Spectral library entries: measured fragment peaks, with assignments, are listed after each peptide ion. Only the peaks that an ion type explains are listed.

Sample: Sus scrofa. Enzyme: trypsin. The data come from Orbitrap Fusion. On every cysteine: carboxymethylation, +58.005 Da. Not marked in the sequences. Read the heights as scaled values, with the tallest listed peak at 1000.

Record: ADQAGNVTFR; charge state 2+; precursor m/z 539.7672
120.080 / 131 F immonium
159.076 / 200 a2
175.118 / 487 y1
187.071 / 183 b2
315.129 / 258 b3
322.184 / 139 y2
423.235 / 311 y3
437.731 / 413 y8-H2O++
438.227 / 233 y8-NH3++
505.272 / 157 y4-NH3
636.348 / 185 y5
693.369 / 1000 y6
764.405 / 747 y7
Assignment confidence: very high

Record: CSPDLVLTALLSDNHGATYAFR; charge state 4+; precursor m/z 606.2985
221.059 / 152 a2
249.055 / 102 b2
326.172 / 167 internal PDL
425.238 / 94 internal PDLV
461.730 / 126 y8++
518.752 / 97 y9++
574.221 / 193 b5
576.270 / 90 y10++
611.272 / 120 y11-NH3++
619.783 / 1000 y11++
655.274 / 151 b6-H2O
657.336 / 95 y5
667.815 / 170 y12-NH3++
673.286 / 346 b6
676.326 / 741 y12++
676.827 / 752 y12++ isotope
724.359 / 92 y13-NH3++
728.376 / 120 y6
732.867 / 754 y13++
768.386 / 349 y14++
768.886 / 456 y14++ isotope
785.396 / 466 y7
810.397 / 142 b15-H2O++
818.910 / 361 y15++
819.410 / 415 y15++ isotope
866.439 / 128 y16-H2O++
869.418 / 148 b8-H2O
875.445 / 152 y16++
922.453 / 118 y8
940.439 / 120 b9-H2O
958.455 / 91 b9
1036.495 / 113 y9
1238.553 / 213 y11
Assignment confidence: very high

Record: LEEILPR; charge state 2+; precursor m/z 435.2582
102.055 / 153 E immonium
175.119 / 336 y1
215.139 / 823 a2
243.134 / 350 b2
255.145 / 178 y2-NH3
272.172 / 251 y2
385.257 / 211 y3
498.338 / 446 y4
627.383 / 1000 y5
756.427 / 238 y6
Assignment confidence: very high